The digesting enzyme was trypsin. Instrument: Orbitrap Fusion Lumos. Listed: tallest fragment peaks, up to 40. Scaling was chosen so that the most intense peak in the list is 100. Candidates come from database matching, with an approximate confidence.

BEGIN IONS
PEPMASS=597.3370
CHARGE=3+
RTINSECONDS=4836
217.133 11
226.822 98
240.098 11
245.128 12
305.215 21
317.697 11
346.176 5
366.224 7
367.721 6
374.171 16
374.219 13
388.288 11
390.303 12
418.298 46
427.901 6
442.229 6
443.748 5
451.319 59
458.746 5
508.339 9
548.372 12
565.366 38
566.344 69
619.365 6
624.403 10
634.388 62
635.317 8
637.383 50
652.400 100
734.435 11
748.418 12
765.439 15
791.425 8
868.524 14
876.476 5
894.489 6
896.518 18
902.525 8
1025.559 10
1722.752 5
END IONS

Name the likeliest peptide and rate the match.
(tmtpro)-IFSPFEQADK(tmtpro), probability 0.99

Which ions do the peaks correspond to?
217.133 = internal-PF-CO, 245.128 = internal-PF, 305.215 = tag ion, 374.171 = internal-PFE, 374.219 = y4-H2O++, 390.303 = a1, 418.298 = b1, 451.319 = y1, 565.366 = b2, 566.344 = y2, 624.403 = a3, 634.388 = b3-H2O, 637.383 = y3, 652.400 = b3, 748.418 = y4-NH3, 765.439 = y4, 868.524 = a5, 876.476 = y5-H2O, 894.489 = y5, 896.518 = b5, 1025.559 = b6